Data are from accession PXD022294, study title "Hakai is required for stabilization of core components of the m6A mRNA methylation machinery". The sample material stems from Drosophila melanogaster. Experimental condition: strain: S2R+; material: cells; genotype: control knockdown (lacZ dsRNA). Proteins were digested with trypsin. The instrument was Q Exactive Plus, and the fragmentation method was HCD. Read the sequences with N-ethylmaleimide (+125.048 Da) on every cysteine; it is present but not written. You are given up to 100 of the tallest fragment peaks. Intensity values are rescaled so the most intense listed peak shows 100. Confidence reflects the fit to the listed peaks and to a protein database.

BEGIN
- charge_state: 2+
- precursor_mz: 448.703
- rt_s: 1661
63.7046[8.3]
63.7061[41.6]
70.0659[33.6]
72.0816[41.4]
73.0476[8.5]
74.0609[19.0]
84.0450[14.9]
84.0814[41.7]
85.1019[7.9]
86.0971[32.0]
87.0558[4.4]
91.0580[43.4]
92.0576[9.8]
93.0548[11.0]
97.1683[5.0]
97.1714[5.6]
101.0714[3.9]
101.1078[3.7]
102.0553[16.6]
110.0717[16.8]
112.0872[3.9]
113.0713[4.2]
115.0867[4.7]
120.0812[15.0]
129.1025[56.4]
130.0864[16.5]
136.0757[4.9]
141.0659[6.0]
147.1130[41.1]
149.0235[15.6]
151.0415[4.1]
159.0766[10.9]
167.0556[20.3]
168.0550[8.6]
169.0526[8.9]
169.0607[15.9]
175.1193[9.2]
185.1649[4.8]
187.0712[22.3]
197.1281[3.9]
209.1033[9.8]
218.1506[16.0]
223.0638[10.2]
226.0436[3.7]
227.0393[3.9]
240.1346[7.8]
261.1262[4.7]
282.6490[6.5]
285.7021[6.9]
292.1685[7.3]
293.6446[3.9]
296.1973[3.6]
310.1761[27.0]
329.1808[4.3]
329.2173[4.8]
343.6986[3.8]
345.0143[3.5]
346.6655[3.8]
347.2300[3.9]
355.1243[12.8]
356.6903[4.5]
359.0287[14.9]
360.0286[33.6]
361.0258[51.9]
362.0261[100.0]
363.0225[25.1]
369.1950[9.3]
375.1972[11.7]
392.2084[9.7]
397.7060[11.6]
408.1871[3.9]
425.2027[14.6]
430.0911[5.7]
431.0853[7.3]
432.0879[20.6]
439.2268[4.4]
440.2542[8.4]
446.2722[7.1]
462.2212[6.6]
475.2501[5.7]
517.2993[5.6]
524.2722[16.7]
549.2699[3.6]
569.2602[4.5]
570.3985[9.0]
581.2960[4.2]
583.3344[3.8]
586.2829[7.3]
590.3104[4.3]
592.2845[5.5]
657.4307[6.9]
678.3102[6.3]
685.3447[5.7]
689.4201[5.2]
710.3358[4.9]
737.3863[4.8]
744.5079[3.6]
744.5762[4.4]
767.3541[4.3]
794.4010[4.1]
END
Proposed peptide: EGGEVDYK, probability 0.99
Modifications: none | Molecular formula: C38H57N9O16 | Calculated monoisotopic mass: 895.3923 Da | Cleavages seen: 6 of 7 | Protein match: Zinc finger FYVE domain-containing protein (Sara, Q960V6) | Organism: Drosophila melanogaster | Observed mass: 895.391 Da | Order not fixed by the main ion series: G3-E4
What each peak is: y1-18 at 129.1025, imm K-17 at 84.0814, imm V at 72.0816, y1 at 147.1130, y2 at 310.1761, b2 at 187.0712, y4 at 524.2722, a1 at 102.0553, y1-17 at 130.0864, b2-18 at 169.0607, imm E-18 at 84.0450, y3 at 425.2027, b4-18 at 355.1243, a2 at 159.0766, imm Y at 136.0757, y6 at 710.3358, y7 at 767.3541, y6-18^2 at 346.6655, imm K at 101.1078